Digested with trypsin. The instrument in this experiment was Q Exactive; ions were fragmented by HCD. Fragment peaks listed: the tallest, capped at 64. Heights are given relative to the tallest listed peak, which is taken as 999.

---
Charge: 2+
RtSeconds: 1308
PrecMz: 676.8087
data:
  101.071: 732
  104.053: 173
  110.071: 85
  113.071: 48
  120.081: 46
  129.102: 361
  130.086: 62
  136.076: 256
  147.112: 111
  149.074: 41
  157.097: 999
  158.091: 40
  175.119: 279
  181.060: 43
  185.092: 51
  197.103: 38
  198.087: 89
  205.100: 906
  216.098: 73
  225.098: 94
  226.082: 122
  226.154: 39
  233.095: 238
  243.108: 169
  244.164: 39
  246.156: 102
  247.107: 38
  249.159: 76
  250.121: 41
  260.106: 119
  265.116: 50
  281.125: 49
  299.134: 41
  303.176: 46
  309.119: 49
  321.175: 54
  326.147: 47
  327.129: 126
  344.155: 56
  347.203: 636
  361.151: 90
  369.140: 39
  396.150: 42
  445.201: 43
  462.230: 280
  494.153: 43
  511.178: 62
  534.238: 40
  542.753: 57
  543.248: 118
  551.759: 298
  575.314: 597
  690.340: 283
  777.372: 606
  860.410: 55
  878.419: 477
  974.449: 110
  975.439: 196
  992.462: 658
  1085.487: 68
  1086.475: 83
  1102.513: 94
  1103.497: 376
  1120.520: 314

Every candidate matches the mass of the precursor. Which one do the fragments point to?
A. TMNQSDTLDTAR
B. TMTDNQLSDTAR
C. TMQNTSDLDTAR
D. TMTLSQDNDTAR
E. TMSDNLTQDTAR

(C)
In terms of matched b and y ions, the counts are 8 for A, 6 for B, 12 for C, 6 for D and 6 for E.

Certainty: 99%
Peak labels:
| m/z | ion |
|---|---|
| 175.119 | y1 |
| 246.156 | y2 |
| 347.203 | y3 |
| 462.230 | y4 |
| 575.314 | y5 |
| 690.340 | y6 |
| 777.372 | y7 |
| 878.419 | y8 |
| 992.462 | y9 |
| 1120.520 | y10 |
| 233.095 | b2 |
| 361.151 | b3 |
| 158.091 | y1-17 |
| 445.201 | y4-17 |
| 860.410 | y8-18 |
| 974.449 | y9-18 |
| 975.439 | y9-17 |
| 1102.513 | y10-18 |
| 1103.497 | y10-17 |
| 551.759 | y10-18(2+) |
| 205.100 | a2 |
| 198.087 | NT-18 internal |
| 216.098 | NT internal |
| 243.108 | QN internal |
| 260.106 | MQ internal |
| 326.147 | QNT-18 internal |
| 344.155 | QNT internal |
| 101.071 | immonium Q |
| 104.053 | immonium M |